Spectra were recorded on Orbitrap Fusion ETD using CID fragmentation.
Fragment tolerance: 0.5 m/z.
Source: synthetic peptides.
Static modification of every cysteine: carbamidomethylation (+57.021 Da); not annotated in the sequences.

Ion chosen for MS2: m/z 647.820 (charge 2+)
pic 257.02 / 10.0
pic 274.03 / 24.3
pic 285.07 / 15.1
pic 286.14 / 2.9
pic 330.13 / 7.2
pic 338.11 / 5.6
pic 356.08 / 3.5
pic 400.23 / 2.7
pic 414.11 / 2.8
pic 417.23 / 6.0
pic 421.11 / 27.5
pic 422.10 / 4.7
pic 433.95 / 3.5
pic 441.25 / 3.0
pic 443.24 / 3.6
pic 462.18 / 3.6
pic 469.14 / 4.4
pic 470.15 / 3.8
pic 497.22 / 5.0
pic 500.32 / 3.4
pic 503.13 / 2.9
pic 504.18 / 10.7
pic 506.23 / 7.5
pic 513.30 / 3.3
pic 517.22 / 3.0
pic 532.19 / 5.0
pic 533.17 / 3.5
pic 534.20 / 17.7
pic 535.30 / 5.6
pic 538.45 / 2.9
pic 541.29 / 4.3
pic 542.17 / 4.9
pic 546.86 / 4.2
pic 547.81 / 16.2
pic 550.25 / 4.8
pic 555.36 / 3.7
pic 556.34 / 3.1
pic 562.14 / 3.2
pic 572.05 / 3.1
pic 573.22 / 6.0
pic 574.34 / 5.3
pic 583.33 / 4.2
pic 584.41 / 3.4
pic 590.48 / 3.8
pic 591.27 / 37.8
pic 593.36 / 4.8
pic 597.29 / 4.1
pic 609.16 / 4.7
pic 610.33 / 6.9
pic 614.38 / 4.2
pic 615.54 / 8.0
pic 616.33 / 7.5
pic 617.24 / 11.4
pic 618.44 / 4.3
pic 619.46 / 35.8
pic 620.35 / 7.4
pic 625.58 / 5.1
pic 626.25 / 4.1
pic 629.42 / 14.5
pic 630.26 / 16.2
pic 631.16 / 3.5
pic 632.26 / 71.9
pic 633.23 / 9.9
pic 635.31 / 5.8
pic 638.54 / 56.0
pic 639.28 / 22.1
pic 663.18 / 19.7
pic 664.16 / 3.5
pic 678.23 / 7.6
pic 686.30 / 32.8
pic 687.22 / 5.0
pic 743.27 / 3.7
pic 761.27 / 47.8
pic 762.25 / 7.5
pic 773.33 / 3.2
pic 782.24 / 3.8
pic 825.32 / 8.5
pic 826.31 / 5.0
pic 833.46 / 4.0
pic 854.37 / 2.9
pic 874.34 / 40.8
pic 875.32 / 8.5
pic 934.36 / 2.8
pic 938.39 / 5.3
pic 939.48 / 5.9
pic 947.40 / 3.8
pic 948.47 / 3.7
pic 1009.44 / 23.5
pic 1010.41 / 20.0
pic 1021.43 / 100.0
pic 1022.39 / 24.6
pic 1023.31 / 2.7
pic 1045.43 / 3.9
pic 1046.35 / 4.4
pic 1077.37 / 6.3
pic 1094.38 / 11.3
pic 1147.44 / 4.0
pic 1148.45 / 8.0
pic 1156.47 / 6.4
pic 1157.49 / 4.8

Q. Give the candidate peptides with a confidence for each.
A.
1. LCFLEPTSEAK: near certain

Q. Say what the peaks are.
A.
632.26 → y6+
761.27 → y7+
874.34 → y8+
1021.43 → y9+
591.27 → y10++
274.03 → b2+
421.11 → b3+
534.20 → b4+
663.18 → b5+
1077.37 → b9+
1148.45 → b10+
330.13 → y3-NH3+
517.22 → y5-H2O+
257.02 → b2-NH3+
506.23 → a4+
638.54 → precursor-H2O++
422.10 → b3+ 13C
633.23 → y6+ 13C
664.16 → b5+ 13C
762.25 → y7+ 13C
875.32 → y8+ 13C
1022.39 → y9+ 13C

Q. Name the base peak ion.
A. m/z 1021.43 is y9+: the last 9 residues (FLEPTSEAK), charge 1+.

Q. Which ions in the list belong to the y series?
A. y6, y7, y8, y9 and y10.